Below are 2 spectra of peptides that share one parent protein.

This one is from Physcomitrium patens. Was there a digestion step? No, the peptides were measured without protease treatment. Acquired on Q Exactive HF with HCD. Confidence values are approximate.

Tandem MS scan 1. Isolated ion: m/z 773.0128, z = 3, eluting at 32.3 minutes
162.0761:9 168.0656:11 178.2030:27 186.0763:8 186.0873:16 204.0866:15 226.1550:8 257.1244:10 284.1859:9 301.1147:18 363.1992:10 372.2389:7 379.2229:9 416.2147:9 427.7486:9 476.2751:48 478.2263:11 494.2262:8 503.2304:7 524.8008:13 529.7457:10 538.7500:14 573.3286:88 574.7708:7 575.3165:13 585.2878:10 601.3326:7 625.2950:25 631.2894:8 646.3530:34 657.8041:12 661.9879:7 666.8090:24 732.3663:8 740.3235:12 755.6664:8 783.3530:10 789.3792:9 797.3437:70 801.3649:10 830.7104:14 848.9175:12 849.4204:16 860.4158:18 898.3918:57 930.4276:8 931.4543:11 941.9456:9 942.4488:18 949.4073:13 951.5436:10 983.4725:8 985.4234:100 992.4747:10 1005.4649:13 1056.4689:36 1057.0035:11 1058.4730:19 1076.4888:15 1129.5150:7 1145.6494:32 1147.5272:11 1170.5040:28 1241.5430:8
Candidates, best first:
  ESPKTEEFGAANASTGDFDRTS | 99%
Identified fragments: 985.42 y9, 797.34 y7, 898.39 y8, 1056.47 y10, 1170.50 y11, 625.30 y5, 666.81 b13²⁺, 1058.47 b10-H2O, 186.09 int AN, 1076.49 b10, 538.75 b10²⁺, 657.80 b13-H2O²⁺, 740.32 y6, 1147.53 b11, 478.23 y4, 783.35 b7-H2O, 585.29 int PKTEE, 529.75 b10-H2O²⁺, 257.12 int AAN, 801.36 b7, 363.20 y3, 494.23 b9-H2O²⁺, 631.29 b12²⁺, 226.16 int PK, 1241.54 y12, 930.43 b8-H2O, 503.23 b9²⁺, 1129.52 b11-H2O

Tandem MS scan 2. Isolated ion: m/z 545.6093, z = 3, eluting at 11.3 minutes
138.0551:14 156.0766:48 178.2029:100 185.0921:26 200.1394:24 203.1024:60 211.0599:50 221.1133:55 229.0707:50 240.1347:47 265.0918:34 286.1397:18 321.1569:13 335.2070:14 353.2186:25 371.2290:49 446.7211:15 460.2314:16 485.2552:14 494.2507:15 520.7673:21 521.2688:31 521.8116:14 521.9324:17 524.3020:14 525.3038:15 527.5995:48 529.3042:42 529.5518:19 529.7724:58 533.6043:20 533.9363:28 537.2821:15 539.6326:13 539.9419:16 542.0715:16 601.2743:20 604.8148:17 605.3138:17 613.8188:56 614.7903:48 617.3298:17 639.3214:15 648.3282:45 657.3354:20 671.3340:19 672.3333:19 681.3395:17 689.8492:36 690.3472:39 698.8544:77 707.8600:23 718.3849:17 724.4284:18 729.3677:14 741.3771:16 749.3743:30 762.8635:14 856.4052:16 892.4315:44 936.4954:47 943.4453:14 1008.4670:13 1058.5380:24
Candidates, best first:
  EKLPGHHSTAPASTTT | 99%
Identified fragments: 698.85 b14-H2O²⁺, 203.10 y2-H2O, 529.77 b10²⁺, 613.82 b12²⁺, 221.11 y2, 371.23 b3, 240.13 b2-H2O, 749.37 y8, 353.22 b3-H2O, 1058.54 b10, 707.86 b14²⁺, 520.77 b10-H2O²⁺, 657.34 b13²⁺, 605.31 b12-H2O²⁺ isotope, 604.81 b12-H2O²⁺, 525.30 b5, 494.25 b9²⁺

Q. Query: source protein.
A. Dehydrin (LOC112282923, A9U2L3).

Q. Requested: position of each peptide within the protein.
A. ESPKTEEFGAANASTGDFDRTS (132-153), EKLPGHHSTAPASTTT (273-288).

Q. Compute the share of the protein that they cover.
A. Coverage: 38 of 290 residues, 13%.